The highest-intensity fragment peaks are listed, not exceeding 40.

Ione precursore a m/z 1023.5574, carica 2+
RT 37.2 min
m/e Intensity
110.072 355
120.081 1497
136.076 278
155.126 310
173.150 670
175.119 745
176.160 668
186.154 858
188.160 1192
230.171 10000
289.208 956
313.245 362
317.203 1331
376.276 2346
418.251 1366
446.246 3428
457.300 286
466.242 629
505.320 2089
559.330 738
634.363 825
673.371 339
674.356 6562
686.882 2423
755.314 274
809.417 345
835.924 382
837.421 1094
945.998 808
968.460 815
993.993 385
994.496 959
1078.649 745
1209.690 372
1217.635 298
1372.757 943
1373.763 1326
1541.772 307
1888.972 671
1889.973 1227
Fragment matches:
- y1 +K(tmt), 376.28
- y2 +E, 505.32
- y3 +E, 634.36
- y5 +SK(tmt), 1078.65
- y6 +M, 1209.69
- y7 +Y, 1372.76
- y7++, 686.88
- b1 +(tmt)-S, 317.20
- b2 +E, 446.25
- b3 +L, 559.33
- b4 +D, 674.36
- b5 +Y, 837.42
- b6 +M, 968.46
- b10++, 835.92
- a1, 289.21
- a2, 418.25
- immonium Y, 136.08
- tag ion, 230.17
- y7 M+1, 1373.76
Peptide matches:
1. (tmt)-SELDYMSK(tmt)EEK(tmt) 99%
PTMs: a TMT 6/10/11-plex tag on the N-terminus, a TMT 6/10/11-plex tag on K8 and a TMT 6/10/11-plex tag on K11; Calculated mass: 2045.0959 Da; Explained intensity: 74%; Backbone bonds with an ion: 9 of 10; Species: Mus musculus; Observed mass: 2045.100 Da; Residues whose order the peaks leave open: S7-K8

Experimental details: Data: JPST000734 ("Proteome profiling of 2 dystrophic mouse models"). The origin of the sample is Mus musculus. The sample: strain: C57BL/6 background; material: tibialis anterior muscle; health: mixed: healthy and Duchenne muscular dystrophy models; multiplexed genotypes: wild type, mdx, mdx52 (3 mice each); fraction: IEF fraction 43. The digest was prepared with trypsin. These are HCD spectra acquired on Q Exactive.